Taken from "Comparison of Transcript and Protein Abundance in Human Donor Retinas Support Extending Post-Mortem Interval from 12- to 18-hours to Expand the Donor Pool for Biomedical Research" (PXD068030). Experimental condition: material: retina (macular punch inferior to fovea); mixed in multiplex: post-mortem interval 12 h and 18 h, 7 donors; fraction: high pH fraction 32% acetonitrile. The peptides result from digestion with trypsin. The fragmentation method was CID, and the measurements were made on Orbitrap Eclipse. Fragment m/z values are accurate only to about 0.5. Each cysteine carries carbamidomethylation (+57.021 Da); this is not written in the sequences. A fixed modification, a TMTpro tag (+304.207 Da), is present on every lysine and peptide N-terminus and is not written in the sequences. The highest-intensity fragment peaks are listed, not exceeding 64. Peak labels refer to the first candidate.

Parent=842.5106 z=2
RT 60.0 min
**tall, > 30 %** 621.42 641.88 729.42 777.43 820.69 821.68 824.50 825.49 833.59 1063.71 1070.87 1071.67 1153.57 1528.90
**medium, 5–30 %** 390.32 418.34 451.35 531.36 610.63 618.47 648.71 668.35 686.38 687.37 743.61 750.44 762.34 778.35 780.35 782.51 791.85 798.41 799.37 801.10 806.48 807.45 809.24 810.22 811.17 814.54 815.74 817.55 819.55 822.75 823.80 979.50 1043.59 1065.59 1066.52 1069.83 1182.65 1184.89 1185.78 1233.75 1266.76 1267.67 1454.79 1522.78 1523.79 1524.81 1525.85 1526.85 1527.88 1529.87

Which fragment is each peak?
a1	390.32
b1	418.34
y1	451.35
b2	531.36
b3	618.47
y3	621.42
y4	750.44
precursor-18^2+	833.59
y7	979.50
b8	1063.71
y8	1066.52
y9	1153.57
b10	1233.75
y10	1266.76
y10 isotope	1267.67

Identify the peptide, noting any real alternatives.
LLSSGTAEGLK (near certain, 99%)

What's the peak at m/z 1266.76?
It is y10 at m/z 1266.76: the last 10 residues (LSSGTAEGLK), charge 1+.